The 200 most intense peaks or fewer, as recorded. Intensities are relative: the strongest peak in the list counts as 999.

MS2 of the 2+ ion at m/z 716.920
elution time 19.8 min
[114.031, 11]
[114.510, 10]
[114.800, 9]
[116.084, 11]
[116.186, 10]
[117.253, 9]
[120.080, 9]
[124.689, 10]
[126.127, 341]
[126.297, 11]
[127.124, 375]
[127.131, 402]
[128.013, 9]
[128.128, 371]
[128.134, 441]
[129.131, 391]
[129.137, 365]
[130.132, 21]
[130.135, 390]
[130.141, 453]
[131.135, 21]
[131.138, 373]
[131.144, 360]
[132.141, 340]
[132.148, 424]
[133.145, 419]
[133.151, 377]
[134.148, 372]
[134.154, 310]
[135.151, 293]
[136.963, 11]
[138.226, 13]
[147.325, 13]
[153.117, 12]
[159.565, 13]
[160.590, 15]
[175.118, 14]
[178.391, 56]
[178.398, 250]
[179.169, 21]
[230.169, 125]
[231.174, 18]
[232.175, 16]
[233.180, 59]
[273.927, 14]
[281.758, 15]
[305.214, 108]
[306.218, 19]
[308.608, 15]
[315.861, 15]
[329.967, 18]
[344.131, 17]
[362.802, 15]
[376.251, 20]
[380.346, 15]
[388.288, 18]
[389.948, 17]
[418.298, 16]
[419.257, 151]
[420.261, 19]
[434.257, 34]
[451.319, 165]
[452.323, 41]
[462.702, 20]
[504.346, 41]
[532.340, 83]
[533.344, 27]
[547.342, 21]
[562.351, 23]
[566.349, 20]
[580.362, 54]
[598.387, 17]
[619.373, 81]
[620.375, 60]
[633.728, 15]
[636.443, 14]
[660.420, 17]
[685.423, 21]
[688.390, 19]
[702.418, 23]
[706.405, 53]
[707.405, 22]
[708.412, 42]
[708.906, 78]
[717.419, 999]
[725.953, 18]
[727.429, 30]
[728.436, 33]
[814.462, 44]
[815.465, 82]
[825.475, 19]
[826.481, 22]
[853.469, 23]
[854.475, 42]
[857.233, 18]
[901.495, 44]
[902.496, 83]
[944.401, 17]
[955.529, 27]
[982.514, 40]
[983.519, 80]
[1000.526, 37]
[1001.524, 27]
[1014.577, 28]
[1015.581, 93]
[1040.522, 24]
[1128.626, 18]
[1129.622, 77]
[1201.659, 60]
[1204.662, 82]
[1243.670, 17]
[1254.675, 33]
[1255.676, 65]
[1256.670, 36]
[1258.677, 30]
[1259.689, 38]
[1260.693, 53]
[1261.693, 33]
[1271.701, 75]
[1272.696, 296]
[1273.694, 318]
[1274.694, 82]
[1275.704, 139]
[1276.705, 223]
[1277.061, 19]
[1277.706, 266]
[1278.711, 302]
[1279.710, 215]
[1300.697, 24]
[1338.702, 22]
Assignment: [TMTpro]-NLSSFEK[TMTpro]
Assignment confidence: firm, 99%
Modifications: a TMTpro tag on the N-terminus and a TMTpro tag on K7
Formula: C52[13C]14H107N11[15N]4O19
Share of listed intensity explained: 60%
Bonds covered: 6 of 6
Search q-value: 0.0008
Precursor neutral mass: 1431.825 Da
Order not fixed by the main ion series: none
Fragment annotation:
ion	m/z
y1	451.319
y2	580.362
y3	727.429
y4	814.462
y5	901.495
y6	1014.577
b1	419.257
b2	532.340
b3	619.373
b4	706.405
b5	853.469
b6	982.514
y2-18	562.351
b4-18	688.390
a2	504.346
a5	825.475
imm F	120.080
intact tag	305.214
reporter	126.127
reporter	127.124
reporter	127.131
reporter	128.128
reporter	128.134
reporter	129.131
reporter	129.137
reporter	130.132
reporter	130.135
reporter	130.141
reporter	131.135
reporter	131.138
reporter	131.144
reporter	132.141
reporter	132.148
reporter	133.145
reporter	133.151
reporter	134.148
reporter	134.154
reporter	135.151
intact tag isotope	306.218
b1 isotope	420.261
y1 isotope	452.323
b2 isotope	533.344
b3 isotope	620.375
b4 isotope	707.405

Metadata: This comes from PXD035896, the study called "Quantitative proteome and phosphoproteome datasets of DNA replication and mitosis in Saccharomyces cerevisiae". The sample was obtained from Saccharomyces cerevisiae. Cells harvested by centrifugation, rinsed with 20% TCA, digested, TMT-labelled and multiplexed; proteome and phosphopeptide-enriched fractions analysed on Orbitrap Fusion Lumos and Orbitrap Eclipse. Sample details: strain: W303; material: cells; genotype: wild type; medium: YEPD (yeast extract, peptone, glucose); method: TMT isobaric labelling. The peptides result from digestion with trypsin. Fragmentation used: HCD.